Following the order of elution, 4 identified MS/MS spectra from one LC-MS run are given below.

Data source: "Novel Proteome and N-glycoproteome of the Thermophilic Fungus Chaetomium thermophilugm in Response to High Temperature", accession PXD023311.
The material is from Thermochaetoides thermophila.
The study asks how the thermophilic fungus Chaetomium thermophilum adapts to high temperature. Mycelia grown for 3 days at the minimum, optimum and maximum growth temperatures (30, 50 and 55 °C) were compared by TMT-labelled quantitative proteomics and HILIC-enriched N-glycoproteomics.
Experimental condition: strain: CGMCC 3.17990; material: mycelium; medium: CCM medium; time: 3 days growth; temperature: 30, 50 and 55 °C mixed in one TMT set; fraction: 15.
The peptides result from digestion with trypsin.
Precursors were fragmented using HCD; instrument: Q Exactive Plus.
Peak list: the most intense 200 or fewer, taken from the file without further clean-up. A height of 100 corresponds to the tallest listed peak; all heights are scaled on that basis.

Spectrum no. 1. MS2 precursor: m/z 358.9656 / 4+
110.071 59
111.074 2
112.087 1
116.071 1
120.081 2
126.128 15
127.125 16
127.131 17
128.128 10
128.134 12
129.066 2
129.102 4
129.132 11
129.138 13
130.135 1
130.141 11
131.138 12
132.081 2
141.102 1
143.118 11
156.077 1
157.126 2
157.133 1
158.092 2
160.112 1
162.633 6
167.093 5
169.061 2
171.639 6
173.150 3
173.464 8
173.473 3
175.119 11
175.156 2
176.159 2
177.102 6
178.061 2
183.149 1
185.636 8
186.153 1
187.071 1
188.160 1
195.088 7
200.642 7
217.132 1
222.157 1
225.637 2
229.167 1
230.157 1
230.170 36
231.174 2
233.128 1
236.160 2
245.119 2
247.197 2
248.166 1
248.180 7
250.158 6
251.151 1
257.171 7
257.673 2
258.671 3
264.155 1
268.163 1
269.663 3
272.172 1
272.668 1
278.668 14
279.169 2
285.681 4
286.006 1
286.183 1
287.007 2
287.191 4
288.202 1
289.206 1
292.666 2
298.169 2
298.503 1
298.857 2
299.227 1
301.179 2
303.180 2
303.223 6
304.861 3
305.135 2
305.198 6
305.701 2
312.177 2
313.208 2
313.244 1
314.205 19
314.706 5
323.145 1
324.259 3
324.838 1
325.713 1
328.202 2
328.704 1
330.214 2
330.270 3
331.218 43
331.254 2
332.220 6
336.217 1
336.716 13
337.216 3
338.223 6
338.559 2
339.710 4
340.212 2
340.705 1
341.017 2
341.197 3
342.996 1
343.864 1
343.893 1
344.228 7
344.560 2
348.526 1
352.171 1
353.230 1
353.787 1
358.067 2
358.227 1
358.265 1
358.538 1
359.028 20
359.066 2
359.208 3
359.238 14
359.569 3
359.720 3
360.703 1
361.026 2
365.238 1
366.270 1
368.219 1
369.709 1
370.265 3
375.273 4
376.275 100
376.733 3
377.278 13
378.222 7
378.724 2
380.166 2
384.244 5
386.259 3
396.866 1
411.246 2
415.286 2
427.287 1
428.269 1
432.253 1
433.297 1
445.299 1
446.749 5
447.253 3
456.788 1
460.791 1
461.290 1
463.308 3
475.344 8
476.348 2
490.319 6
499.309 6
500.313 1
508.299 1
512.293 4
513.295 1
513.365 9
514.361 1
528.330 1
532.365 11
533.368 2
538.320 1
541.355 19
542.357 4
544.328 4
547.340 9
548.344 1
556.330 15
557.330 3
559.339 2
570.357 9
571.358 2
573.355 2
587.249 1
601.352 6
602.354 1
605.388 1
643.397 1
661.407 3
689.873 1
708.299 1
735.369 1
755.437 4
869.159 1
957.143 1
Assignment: [TMT6plex]-TPLHGQGHK[TMT6plex], probability 0.99
Monoisotopic mass: 1431.8352 Da
Matched intensity: 52%
Order not shown by the fragments: none
Fragment assignments:
376.275: y1 +K[TMT6plex]
257.171: y2^2 +H
570.357: y3 +G
285.681: y3^2
755.437: y5 +GQ
378.222: y5^2
446.749: y6^2 +H
298.169: y6^3
331.218: b1 +[TMT6plex]-T
428.269: b2 +P
541.355: b3 +L
339.710: b4^2 +H
368.219: b5^2 +G
432.253: b6^2 +Q
358.265: y1-18
341.197: y4-17^2
369.709: y5-17^2
303.223: a1
513.365: a3
167.093: int HG-28
195.088: int HG
251.151: int LH
323.145: int HGQ
380.166: int HGQG
110.071: Imm-H
230.170: whole tag
126.128: reporter ion
127.125: reporter ion
127.131: reporter ion
128.128: reporter ion
128.134: reporter ion
129.132: reporter ion
129.138: reporter ion
130.135: reporter ion
130.141: reporter ion
131.138: reporter ion
111.074: Imm-H M+1
231.174: whole tag M+1
257.673: y2^2 M+1
286.183: y3^2 M+1
298.503: y6^3 M+1
332.220: b1 M+1
340.212: b4^2 M+1
377.278: y1 M+1
378.724: y5^2 M+1
447.253: y6^2 M+1
542.357: b3 M+1
571.358: y3 M+1

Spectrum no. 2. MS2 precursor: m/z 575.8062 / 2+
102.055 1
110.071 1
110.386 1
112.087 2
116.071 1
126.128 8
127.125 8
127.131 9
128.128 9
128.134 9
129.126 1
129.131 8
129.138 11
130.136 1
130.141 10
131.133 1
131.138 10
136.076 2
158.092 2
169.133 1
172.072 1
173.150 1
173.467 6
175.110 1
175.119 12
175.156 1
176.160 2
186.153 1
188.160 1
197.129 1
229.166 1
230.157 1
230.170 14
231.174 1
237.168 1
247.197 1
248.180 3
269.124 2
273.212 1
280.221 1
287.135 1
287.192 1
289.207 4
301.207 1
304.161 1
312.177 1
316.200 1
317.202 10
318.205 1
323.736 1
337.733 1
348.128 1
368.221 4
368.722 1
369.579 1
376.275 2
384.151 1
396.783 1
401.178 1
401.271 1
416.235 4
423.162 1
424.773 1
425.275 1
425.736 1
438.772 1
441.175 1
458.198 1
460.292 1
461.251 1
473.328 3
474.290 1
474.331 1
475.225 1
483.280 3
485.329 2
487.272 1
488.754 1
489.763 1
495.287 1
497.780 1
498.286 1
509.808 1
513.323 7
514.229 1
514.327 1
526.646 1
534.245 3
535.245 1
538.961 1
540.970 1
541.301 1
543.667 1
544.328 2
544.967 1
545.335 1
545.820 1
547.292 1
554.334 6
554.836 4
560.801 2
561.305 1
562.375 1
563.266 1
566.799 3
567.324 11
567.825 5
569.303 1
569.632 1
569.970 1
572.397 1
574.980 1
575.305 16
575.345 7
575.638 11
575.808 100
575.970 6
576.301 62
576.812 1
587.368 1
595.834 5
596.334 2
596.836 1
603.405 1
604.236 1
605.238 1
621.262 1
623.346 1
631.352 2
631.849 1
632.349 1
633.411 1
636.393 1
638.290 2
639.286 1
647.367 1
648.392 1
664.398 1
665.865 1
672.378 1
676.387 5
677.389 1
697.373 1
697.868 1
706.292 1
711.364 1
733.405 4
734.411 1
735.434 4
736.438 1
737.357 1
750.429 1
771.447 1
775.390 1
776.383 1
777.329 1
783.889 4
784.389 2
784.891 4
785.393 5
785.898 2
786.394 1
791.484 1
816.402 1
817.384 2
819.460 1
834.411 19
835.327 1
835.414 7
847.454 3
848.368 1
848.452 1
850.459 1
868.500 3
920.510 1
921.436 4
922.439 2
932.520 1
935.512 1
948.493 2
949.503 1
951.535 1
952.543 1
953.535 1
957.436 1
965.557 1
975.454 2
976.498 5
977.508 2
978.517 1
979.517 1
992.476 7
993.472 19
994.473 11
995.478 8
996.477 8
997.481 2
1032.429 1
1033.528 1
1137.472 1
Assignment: [TMT6plex]-SPVYGNER, probability 0.99
Monoisotopic mass: 1149.5981 Da
Matched intensity: 48%
Order not shown by the fragments: none
Fragment assignments:
175.119: y1 +R
304.161: y2 +E
475.225: y4 +GN
638.290: y5 +Y
737.357: y6 +V
834.411: y7 +P
317.202: b1 +[TMT6plex]-S
513.323: b3 +PV
676.387: b4 +Y
733.405: b5 +G
847.454: b6 +N
976.498: b7 +E
158.092: y1-17
287.135: y2-17
401.178: y3-17
458.198: y4-17
621.262: y5-17
816.402: y7-18
817.384: y7-17
289.207: a1
485.329: a3
648.392: a4
819.460: a6
948.493: a7
566.799: p-18^2
575.808: p^2
102.055: Imm-E
112.087: Imm-R-17
136.076: Imm-Y
230.170: whole tag
126.128: reporter ion
127.125: reporter ion
127.131: reporter ion
128.128: reporter ion
128.134: reporter ion
129.126: reporter ion
129.131: reporter ion
129.138: reporter ion
130.136: reporter ion
130.141: reporter ion
131.133: reporter ion
131.138: reporter ion
231.174: whole tag M+1
318.205: b1 M+1
514.327: b3 M+1
677.389: b4 M+1
734.411: b5 M+1
835.414: y7 M+1
848.452: b6 M+1
949.503: a7 M+1
977.508: b7 M+1
978.517: b7 M+2
979.517: b7 M+3

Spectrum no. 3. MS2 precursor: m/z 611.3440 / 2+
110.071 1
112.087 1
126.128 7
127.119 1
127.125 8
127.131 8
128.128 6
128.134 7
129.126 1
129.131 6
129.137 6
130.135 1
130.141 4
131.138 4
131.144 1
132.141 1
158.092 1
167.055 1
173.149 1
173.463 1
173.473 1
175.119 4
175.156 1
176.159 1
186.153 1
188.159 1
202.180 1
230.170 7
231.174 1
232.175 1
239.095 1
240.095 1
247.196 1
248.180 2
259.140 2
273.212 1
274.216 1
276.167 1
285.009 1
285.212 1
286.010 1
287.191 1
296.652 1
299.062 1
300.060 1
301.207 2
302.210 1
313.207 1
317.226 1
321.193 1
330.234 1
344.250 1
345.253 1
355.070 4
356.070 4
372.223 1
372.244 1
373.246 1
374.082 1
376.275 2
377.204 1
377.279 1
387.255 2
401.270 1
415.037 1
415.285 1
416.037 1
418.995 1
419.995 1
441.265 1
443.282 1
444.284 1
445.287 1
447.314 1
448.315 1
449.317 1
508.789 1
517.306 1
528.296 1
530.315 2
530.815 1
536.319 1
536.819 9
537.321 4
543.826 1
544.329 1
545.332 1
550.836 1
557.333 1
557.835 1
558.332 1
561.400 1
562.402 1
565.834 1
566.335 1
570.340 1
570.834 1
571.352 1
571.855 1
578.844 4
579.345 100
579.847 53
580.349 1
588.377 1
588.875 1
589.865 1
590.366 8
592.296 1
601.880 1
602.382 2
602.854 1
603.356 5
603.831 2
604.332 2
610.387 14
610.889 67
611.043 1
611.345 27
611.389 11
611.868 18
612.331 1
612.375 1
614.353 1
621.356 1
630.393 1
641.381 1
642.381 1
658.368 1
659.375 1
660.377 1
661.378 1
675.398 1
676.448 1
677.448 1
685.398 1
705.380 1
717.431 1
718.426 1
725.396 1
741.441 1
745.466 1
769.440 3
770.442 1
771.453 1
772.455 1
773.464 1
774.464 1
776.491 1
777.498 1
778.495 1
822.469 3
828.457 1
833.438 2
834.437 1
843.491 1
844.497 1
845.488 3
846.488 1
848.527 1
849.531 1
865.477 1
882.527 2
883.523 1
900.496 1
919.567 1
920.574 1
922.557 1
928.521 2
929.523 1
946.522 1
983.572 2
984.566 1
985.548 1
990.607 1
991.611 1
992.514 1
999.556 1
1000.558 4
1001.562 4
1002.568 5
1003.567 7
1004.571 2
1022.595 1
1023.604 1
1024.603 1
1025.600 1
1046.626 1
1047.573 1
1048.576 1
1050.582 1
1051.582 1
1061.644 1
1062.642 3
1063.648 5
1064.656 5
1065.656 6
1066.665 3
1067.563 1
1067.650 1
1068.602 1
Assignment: [TMT6plex]-M[Oxidation]QSLQITR, probability 0.90
Monoisotopic mass: 1220.6750 Da
Matched intensity: 49%
Order not shown by the fragments: none
Fragment assignments:
175.119: y1 +R
276.167: y2 +T
517.306: y4 +QI
630.393: y5 +L
717.431: y6 +S
845.488: y7 +Q
377.204: b1 +[TMT6plex]-M[Oxidation]
592.296: b3 +QS
705.380: b4 +L
833.438: b5 +Q
946.522: b6 +I
1047.573: b7 +T
158.092: y1-17
259.140: y2-17
372.223: y3-17
828.457: y7-17
441.265: b2-64
528.296: b3-64
641.381: b4-64
769.440: b5-64
882.527: b6-64
983.572: b7-64
579.345: p-64^2
611.345: p^2
112.087: Imm-R-17
230.170: whole tag
126.128: reporter ion
127.119: reporter ion
127.125: reporter ion
127.131: reporter ion
128.128: reporter ion
128.134: reporter ion
129.126: reporter ion
129.131: reporter ion
129.137: reporter ion
130.135: reporter ion
130.141: reporter ion
131.138: reporter ion
131.144: reporter ion
132.141: reporter ion M+1
231.174: whole tag M+1
232.175: whole tag M+2
579.847: p-64^2 M+1
580.349: p-64^2 M+2
642.381: b4-64 M+1
770.442: b5-64 M+1
834.437: b5 M+1
846.488: y7 M+1
883.523: b6-64 M+1
1048.576: b7 M+1

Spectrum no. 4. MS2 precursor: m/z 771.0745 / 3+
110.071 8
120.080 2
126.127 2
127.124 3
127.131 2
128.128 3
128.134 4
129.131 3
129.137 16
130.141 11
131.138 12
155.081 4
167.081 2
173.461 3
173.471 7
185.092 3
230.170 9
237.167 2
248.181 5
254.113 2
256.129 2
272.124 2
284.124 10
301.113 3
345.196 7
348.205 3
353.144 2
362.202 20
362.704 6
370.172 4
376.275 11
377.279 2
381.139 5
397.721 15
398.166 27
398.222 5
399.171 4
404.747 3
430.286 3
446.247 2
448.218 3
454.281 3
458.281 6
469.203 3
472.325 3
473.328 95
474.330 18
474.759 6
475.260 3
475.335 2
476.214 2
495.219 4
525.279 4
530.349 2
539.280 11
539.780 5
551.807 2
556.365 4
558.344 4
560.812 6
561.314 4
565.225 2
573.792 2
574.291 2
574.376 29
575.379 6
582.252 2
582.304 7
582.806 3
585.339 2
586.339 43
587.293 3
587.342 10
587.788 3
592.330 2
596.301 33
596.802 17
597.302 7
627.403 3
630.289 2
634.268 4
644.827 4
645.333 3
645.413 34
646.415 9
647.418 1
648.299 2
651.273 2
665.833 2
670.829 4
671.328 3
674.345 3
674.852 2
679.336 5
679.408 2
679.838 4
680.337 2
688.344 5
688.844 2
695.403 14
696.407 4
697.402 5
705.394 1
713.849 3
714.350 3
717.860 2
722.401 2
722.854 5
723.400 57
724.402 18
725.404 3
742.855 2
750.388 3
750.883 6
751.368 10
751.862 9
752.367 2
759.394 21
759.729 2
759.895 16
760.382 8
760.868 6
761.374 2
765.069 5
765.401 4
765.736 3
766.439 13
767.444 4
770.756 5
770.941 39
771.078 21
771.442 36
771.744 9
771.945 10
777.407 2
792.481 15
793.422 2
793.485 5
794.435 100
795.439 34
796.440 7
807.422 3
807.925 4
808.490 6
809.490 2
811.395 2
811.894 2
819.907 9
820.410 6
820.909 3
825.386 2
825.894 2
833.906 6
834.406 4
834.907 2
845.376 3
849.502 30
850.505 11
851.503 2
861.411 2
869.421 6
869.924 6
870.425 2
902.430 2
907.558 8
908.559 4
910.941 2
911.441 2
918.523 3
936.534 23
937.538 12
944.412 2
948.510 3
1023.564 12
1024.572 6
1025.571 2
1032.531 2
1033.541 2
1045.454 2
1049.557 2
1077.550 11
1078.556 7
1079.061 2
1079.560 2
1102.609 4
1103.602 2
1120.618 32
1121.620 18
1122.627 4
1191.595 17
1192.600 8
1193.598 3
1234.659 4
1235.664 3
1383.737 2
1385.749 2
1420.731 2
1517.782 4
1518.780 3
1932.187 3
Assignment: [TMT6plex]-DIQHAPGENPSSGFATPK[TMT6plex], probability 0.99
Monoisotopic mass: 2310.2010 Da
Matched intensity: 80%
Order not shown by the fragments: none
Fragment assignments:
376.275: y1 +K[TMT6plex]
473.328: y2 +P
237.167: y2^2
574.376: y3 +T
645.413: y4 +A
792.481: y5 +F
849.502: y6 +G
936.534: y7 +S
1023.564: y8 +S
1120.618: y9 +P
560.812: y9^2
1234.659: y10 +N
1420.731: y12 +GE
1517.782: y13 +P
759.394: y13^2
345.196: b1 +[TMT6plex]-D
458.281: b2 +I
586.339: b3 +Q
723.400: b4 +H
362.202: b4^2
794.435: b5 +A
397.721: b5^2
446.247: b6^2 +P
948.510: b7 +G
474.759: b7^2
1077.550: b8 +E
539.280: b8^2
1191.595: b9 +N
596.301: b9^2
644.827: b10^2 +P
688.344: b11^2 +S
833.906: b14^2 +SGF
869.421: b15^2 +A
556.365: y3-18
627.403: y4-18
918.523: y7-18
1102.609: y9-18
551.807: y9-18^2
750.388: y13-18^2
750.883: y13-17^2
705.394: b4-18
777.407: b5-17
587.293: b9-18^2
587.788: b9-17^2
679.336: b11-18^2
722.854: b12-18^2
751.368: b13-18^2
825.386: b14-17^2
910.941: b16-18^2
430.286: a2
558.344: a3
695.403: a4
766.439: a5
1049.557: a8
765.069: p-18^3
771.078: p^3
155.081: int PG
167.081: int PS-18
185.092: int PS
254.113: int PSS-18
272.124: int PSS
284.124: int PGE
301.113: int GEN
398.166: int PGEN
476.214: int PSSGF
495.219: int PGENP
582.252: int PGENPS
110.071: Imm-H
120.080: Imm-F
230.170: whole tag
126.127: reporter ion
127.124: reporter ion
127.131: reporter ion
128.128: reporter ion
128.134: reporter ion
129.131: reporter ion
129.137: reporter ion
130.141: reporter ion
131.138: reporter ion
362.704: b4^2 M+1
377.279: y1 M+1
398.222: b5^2 M+1
399.171: int PGEN M+1
474.330: y2 M+1
475.260: b7^2 M+1
475.335: y2 M+2
539.780: b8^2 M+1
561.314: y9^2 M+1
575.379: y3 M+1
587.342: b3 M+1
596.802: b9^2 M+1
597.302: b9^2 M+2
645.333: b10^2 M+1
646.415: y4 M+1
647.418: y4 M+2
679.838: b11-18^2 M+1
680.337: b11-18^2 M+2
688.844: b11^2 M+1
696.407: a4 M+1
724.402: b4 M+1
725.404: b4 M+2
759.895: y13^2 M+1
765.401: p-18^3 M+1
765.736: p-18^3 M+2
767.444: a5 M+1
793.485: y5 M+1
795.439: b5 M+1
796.440: b5 M+2
825.894: b14-17^2 M+1
834.406: b14^2 M+1
834.907: b14^2 M+2
850.505: y6 M+1
851.503: y6 M+2
869.924: b15^2 M+1
870.425: b15^2 M+2
911.441: b16-18^2 M+1
937.538: y7 M+1
1024.572: y8 M+1
1025.571: y8 M+2
1078.556: b8 M+1
1079.560: b8 M+2
1121.620: y9 M+1
1122.627: y9 M+2
1192.600: b9 M+1
1193.598: b9 M+2
1235.664: y10 M+1
1518.780: y13 M+1